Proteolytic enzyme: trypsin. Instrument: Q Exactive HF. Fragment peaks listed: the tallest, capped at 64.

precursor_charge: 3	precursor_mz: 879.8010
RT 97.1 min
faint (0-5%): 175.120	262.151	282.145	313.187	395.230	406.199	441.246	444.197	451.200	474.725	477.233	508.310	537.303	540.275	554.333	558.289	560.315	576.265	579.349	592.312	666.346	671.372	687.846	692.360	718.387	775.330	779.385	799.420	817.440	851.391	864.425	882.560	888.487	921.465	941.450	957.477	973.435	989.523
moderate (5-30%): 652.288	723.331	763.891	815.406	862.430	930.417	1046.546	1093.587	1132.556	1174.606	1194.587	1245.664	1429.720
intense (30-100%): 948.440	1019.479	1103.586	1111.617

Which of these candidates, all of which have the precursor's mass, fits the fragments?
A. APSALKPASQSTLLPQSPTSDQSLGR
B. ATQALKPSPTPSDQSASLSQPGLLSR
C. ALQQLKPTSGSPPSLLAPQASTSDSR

The answer is C, ALQQLKPTSGSPPSLLAPQASTSDSR.

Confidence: 0.99
Fragment matches: {"175.120": "y1", "262.151": "y2", "652.288": "y6", "723.331": "y7", "851.391": "y8", "948.440": "y9", "474.725": "y9 2+", "1019.479": "y10", "1132.556": "y11", "1245.664": "y12", "1429.720": "y14", "763.891": "y15 2+", "313.187": "b3", "441.246": "b4", "554.333": "b5", "1111.617": "b11", "930.417": "y9-H2O", "921.465": "y19-NH3 2+", "537.303": "b5-NH3", "1093.587": "b11-H2O", "282.145": "internal SPP", "395.230": "internal PPSL", "508.310": "internal PPSLL", "579.349": "internal PPSLLA"}